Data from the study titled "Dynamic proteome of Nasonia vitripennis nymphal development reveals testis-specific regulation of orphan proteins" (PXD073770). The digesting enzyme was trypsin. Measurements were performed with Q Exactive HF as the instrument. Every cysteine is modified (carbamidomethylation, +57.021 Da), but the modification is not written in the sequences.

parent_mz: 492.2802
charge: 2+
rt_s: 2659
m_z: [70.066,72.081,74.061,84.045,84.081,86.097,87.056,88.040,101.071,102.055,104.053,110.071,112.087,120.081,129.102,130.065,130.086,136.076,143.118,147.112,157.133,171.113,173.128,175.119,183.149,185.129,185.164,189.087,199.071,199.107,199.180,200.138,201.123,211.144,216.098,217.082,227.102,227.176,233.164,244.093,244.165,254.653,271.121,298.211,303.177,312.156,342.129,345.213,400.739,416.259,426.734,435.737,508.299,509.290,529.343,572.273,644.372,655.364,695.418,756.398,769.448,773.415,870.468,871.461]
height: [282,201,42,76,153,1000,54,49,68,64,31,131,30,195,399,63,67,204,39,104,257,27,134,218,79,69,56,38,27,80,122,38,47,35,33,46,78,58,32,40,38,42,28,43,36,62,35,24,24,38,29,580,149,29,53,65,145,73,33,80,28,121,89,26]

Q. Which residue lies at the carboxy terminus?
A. Arginine, written R.

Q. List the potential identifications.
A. IPEDLIQR
Conf.: very strong

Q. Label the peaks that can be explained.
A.
imm. L/I	86.097
y7++	435.737
imm. P	70.066
y1	175.119
y5	644.372
LI-CO internal	199.180
y6	773.415
y7	870.468
PE-CO internal	199.107
a2	183.149
PE internal	227.102
imm. E-H2O	84.045
imm. Q	101.071
imm. E	102.055
LI internal	227.176
y4	529.343
imm. D	88.040
y3	416.259
y2	303.177
b2	211.144
PED internal	342.129
imm. R-NH3	112.087
y7-H2O++	426.734

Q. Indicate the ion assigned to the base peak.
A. The peak at m/z 86.097 is assigned to imm. L/I, which represents the immonium ion of leucine or isoleucine.

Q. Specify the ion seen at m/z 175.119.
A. Assignment for m/z 175.119: y1, i.e. the last residue (R), charge 1+.

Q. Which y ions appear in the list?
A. y1, y2, y3, y4, y5, y6 and y7.

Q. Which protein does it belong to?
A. Insulin-degrading enzyme (A0A7M7LJA6), residues 497 to 504 (shared; other genes: 1).